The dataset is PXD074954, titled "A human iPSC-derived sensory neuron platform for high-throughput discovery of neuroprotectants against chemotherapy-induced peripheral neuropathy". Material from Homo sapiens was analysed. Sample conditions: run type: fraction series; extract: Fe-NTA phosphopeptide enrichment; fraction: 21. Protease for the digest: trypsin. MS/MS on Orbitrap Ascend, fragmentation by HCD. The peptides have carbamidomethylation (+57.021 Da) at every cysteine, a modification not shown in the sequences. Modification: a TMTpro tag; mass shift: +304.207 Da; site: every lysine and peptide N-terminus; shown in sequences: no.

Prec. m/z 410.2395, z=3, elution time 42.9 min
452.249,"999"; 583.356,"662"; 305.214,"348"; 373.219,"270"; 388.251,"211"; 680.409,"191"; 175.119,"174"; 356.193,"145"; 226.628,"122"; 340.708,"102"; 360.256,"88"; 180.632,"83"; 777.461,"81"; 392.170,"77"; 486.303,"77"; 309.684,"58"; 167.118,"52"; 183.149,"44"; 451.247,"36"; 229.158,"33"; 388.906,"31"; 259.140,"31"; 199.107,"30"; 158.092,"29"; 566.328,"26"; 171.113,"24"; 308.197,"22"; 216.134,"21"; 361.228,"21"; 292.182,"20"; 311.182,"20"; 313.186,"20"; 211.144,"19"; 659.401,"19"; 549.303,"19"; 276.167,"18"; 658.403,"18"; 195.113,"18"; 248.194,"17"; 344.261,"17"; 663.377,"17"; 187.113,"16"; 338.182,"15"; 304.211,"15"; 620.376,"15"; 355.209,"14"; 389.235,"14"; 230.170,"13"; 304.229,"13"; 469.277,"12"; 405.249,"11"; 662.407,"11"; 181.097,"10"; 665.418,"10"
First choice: M[Oxidation]PPPLPTR
Conf.: 0.99
Formula: C49[13C]7H94N12[15N]2O14S
Precursor mass error: -0.3 ppm
Intensity explained: 79%
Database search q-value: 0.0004
Source protein: Glial fibrillary acidic protein (GFAP, P14136)
Species: Homo sapiens
Neutral mass: 1227.697 Da
Peak assignments:
mz,ion
452.249,b1
583.356,y5
305.214,cleaved tag
373.219,y3
680.409,y6
175.119,y1
356.193,y3-NH3
340.708,y6++
777.461,y7
486.303,y4
167.118,PP-CO internal
183.149,PL-CO internal
388.906,precursor-CH4SO+++
259.140,y2-NH3
199.107,PT internal
158.092,y1-NH3
566.328,y5-NH3
171.113,PT-CO internal
308.197,PPL internal
292.182,y5++
211.144,PL internal
549.303,b2
276.167,y2
195.113,PP internal
663.377,y6-NH3
187.113,y3++
355.209,y3-H2O
389.235,y7++
469.277,y4-NH3
405.249,PPPL internal
181.097,PT-H2O internal